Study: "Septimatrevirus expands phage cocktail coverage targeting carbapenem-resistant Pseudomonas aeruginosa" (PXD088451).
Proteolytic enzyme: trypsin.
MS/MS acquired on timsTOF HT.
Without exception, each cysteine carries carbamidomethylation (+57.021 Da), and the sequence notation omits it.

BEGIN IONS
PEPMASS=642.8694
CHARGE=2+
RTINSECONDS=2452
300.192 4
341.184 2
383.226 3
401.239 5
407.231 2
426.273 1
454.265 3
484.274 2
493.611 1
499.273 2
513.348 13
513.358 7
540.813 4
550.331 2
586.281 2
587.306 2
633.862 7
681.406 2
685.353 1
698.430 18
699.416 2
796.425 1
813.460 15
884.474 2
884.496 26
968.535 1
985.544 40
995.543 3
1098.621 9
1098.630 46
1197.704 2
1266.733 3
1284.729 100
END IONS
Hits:
#1 SVLTADGQPLKR | confident
Calculated mass: 1283.7197 Da | Intensity explained: 88% | Observed mass: 1283.724 Da
Assigned peaks:
b(3): 300.192
b(4)-H2O: 383.226
b(4): 401.239
y(7)²⁺: 407.231
b(5)-H2O: 454.265
y(9)-H2O²⁺: 484.274
y(4): 513.348
y(10)-H2O²⁺: 540.813
b(6): 587.306
prec-H2O²⁺: 633.862
y(6)-NH3: 681.406
y(6): 698.430
y(7)-NH3: 796.425
y(7): 813.460
y(8): 884.496
y(9): 985.544
y(10): 1098.630
y(11): 1197.704
prec: 1284.729